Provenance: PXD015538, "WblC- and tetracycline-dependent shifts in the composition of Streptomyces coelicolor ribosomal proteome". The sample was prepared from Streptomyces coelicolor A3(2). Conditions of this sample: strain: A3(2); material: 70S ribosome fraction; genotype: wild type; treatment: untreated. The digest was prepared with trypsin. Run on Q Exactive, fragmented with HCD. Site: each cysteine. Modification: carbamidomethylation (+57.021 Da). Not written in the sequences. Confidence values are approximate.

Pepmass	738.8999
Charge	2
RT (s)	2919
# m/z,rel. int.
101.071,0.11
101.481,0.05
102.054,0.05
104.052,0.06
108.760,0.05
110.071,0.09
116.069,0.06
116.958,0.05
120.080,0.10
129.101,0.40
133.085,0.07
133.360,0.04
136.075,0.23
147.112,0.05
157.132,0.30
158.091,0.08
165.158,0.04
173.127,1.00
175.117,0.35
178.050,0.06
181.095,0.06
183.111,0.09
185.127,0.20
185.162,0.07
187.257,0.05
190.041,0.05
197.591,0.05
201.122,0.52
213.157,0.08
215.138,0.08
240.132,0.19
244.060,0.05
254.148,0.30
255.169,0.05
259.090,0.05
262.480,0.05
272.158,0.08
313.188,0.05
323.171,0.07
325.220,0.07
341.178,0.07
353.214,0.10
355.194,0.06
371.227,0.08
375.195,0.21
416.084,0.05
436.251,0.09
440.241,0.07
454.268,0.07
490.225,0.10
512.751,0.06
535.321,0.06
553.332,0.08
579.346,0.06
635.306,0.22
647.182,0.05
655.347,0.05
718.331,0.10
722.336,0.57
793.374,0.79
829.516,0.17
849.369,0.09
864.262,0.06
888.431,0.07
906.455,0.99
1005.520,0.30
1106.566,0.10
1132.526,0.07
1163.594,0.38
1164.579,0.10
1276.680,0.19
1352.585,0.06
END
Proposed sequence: TVIGTVLASSSSAQR
Certainty: very strong
Molecular formula: C61H109N19O23
Monoisotopic mass: 1475.7944 Da
Error: -6.2 ppm
Share of listed intensity explained: 64%
Bonds covered: 9 of 14
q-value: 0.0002
From protein: D-alanyl-D-alanine carboxypeptidase (dacA, Q9XA66)
Taxon: Streptomyces coelicolor
Fragment ions: 175.117 = y(1), 635.306 = y(6), 722.336 = y(7), 793.374 = y(8), 906.455 = y(9), 1005.520 = y(10), 1106.566 = y(11), 1163.594 = y(12), 1276.680 = y(13), 201.122 = b(2), 371.227 = b(4), 158.091 = y(1)-NH3, 183.111 = b(2)-H2O, 353.214 = b(4)-H2O, 454.268 = b(5)-H2O, 553.332 = b(6)-H2O, 173.127 = a(2), 157.132 = internal LA-CO, 185.127 = internal LA, 185.162 = internal VI-CO, 213.157 = internal VI, 254.148 = internal IGT-H2O, 272.158 = internal IGT, 101.071 = Q immonium